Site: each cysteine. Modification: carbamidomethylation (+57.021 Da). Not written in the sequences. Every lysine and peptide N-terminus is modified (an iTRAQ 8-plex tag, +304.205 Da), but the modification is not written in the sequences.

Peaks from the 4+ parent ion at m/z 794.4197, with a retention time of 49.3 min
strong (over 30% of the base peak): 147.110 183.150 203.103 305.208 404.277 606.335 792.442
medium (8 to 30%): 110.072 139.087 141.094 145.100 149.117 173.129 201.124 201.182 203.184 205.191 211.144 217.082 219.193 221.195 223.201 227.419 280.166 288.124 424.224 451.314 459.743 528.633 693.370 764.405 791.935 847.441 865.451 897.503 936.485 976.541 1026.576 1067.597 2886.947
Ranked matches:
1) VSDSATASQKPISAVTVTDAFASESP | probable, 90%
Molecular formula: C123[13C]14H224N34[15N]2O49
Theoretical neutral mass: 3173.6553 Da
Error: -1.8 ppm
Intensity explained: 56%
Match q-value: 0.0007
Source protein: Golgi reassembly stacking protein 2 (GORASP2, A0A452EKD0)
Protein positions: 430-455
Species: Capra hircus
Identified fragments:
  173.13 internal IS-CO
  183.15 internal PI-CO
  201.12 internal IS
  203.10 y2
  211.14 internal PI
  217.08 internal TD
  305.21 whole tag
  404.28 b1
  606.34 b3
  693.37 b4
  764.41 b5
  792.44 b10 2+
  847.44 b6-H2O
  865.45 b6
  897.50 b12 2+
  936.49 b7
  976.54 b14 2+
  1067.60 b16-H2O 2+

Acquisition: Organism(s): Capra hircus. The sample: strain: Anhui white goat; material: ovary; itraq mix: prepubertal and pubertal ovaries. For digestion, trypsin was used. The measurements were made on Q Exactive HF.